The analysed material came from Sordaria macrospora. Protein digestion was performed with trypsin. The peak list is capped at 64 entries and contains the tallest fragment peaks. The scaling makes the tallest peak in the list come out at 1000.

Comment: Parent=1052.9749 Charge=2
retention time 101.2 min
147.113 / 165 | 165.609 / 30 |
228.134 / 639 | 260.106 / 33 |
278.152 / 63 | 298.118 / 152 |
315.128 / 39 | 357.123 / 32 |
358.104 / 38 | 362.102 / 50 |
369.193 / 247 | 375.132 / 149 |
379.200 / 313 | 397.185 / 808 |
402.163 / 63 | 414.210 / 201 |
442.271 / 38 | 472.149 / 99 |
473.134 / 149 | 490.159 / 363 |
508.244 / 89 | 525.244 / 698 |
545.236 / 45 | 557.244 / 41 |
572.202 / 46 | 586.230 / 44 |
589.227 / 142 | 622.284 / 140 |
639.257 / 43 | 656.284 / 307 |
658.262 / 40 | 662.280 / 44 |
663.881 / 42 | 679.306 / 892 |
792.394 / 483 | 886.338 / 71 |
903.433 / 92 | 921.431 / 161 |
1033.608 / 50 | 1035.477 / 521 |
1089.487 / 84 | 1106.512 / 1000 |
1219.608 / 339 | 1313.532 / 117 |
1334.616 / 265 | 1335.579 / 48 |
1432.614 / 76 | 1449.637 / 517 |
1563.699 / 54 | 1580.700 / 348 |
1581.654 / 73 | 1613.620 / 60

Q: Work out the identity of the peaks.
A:
ion	m/z
y1	147.113
VQ internal	228.134
QM internal	260.106
y2	278.152
b2	298.118
ANE internal	315.128
MDD internal	362.102
a3	369.193
QMD internal	375.132
y3	379.200
b3	397.185
GNET internal	402.163
WVQ internal	414.210
QMDD internal	490.159
y4	508.244
b4	525.244
y5	622.284
b5-NH3	639.257
b5	656.284
y6-NH3	662.280
y6	679.306
y7	792.394
b7	886.338
y8	921.431
y9	1035.477
y10-NH3	1089.487
y10	1106.512
b11	1313.532
y12	1334.616
y13-NH3	1432.614
y13	1449.637
y14	1580.700

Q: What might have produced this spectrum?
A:
1. [-17.0265]-QWVQMDDIANELGNETMK: 99%

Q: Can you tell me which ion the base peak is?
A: Identity of m/z 1106.512: y10 - the last 10 residues (ANELGNETMK), charge 1+.

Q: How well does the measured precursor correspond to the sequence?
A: Calculation gives m/z 1052.9693, hence an error of +5.3 ppm.

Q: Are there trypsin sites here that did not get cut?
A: Missed sites: 0.

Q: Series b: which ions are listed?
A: b2, b3, b4, b5, b7 and b11.